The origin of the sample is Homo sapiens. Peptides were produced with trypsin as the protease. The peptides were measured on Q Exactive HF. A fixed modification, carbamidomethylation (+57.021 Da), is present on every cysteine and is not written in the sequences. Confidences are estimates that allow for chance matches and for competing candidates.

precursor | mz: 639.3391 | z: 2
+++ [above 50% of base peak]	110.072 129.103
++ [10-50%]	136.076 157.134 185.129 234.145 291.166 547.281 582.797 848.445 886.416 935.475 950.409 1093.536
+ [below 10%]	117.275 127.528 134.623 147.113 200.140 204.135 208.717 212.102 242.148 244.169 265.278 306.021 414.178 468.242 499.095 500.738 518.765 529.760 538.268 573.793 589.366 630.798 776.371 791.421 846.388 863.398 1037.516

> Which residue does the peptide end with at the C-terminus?
Lysine, written K.

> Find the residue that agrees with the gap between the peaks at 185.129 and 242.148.
Observed difference: 57.019. Matching residue: glycine (G). Residue mass: 57.021.

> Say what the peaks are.
y1 +K: 147.113
y2 +G: 204.135
y3 +S: 291.166
y6 +KGL: 589.366
y8 +SD: 791.421
y9 +G: 848.445
y10 +S: 935.475
y10^2: 468.242
y11^2 +T: 518.765
y12 +G: 1093.536
y12^2: 547.281
y13^2 +A: 582.797
b2 +LA: 185.129
b3 +G: 242.148
y1-H2O: 129.103
y12-H2O^2: 538.268
y13-H2O^2: 573.793
a2: 157.134

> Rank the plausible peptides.
LAGTSGSDKGLSGK
Reliability: almost certain
Next best: -